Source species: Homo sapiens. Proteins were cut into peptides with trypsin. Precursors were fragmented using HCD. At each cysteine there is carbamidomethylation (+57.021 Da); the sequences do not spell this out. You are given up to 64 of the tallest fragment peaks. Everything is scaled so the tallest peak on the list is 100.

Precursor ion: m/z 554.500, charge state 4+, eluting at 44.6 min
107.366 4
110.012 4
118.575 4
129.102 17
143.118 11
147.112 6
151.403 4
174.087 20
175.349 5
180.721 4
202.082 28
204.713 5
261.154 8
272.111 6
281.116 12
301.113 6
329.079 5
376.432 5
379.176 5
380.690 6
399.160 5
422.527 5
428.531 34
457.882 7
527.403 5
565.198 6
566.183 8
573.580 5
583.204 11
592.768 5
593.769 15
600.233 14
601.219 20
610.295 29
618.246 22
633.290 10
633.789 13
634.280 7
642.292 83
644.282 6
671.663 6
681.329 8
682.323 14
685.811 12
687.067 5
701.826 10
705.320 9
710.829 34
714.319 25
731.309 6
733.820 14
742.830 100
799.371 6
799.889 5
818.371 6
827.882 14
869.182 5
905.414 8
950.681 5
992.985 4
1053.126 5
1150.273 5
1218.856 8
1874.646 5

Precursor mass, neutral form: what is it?
It comes to 2213.971 Da, via (m/z − 1.00728) × 4.

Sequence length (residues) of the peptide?
It has 23 residues.

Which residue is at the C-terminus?
Lysine, symbol K.

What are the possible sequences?
NSGSSQGLGGSPGSHSHTTM(ox)ANK
Assignment confidence: 0.99

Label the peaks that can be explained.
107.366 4 unassigned
110.012 4 unassigned
118.575 4 unassigned
129.102 17 y1-H2O
143.118 11 unassigned
147.112 6 y1
151.403 4 unassigned
174.087 20 a2
175.349 5 unassigned
180.721 4 unassigned
202.082 28 b2
204.713 5 unassigned
261.154 8 y2
272.111 6 unassigned
281.116 12 unassigned
301.113 6 unassigned
329.079 5 unassigned
376.432 5 unassigned
379.176 5 unassigned
380.690 6 unassigned
399.160 5 unassigned
422.527 5 unassigned
428.531 34 y12+++
457.882 7 unassigned
527.403 5 unassigned
565.198 6 unassigned
566.183 8 unassigned
573.580 5 unassigned
583.204 11 unassigned
592.768 5 unassigned
593.769 15 y11++
600.233 14 b7-H2O
601.219 20 b7-NH3
610.295 29 y12-CH4SO++
618.246 22 b7
633.290 10 y12-H2O++
633.789 13 y12-H2O++ 13C
634.280 7 unassigned
642.292 83 y12++
644.282 6 unassigned
671.663 6 unassigned
681.329 8 y6
682.323 14 y14-CH4SO++
685.811 12 y13++
687.067 5 unassigned
701.826 10 unassigned
705.320 9 y14-H2O++
710.829 34 y15-CH4SO++
714.319 25 y14++
731.309 6 unassigned
733.820 14 y15-H2O++
742.830 100 y15++
799.371 6 y16++
799.889 5 unassigned
818.371 6 unassigned
827.882 14 y17++
869.182 5 unassigned
905.414 8 y8
950.681 5 unassigned
992.985 4 unassigned
1053.126 5 unassigned
1150.273 5 unassigned
1218.856 8 unassigned
1874.646 5 unassigned

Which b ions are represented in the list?
b2 and b7.

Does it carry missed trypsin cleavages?
Missed cleavages: none.

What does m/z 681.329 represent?
m/z 681.329 is due to y6, that is, the last 6 residues (TTMANK), charge 1+.

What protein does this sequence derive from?
Bargin (BARGIN, Q6ZT62), residues 173 to 195 (shared; other genes: 1).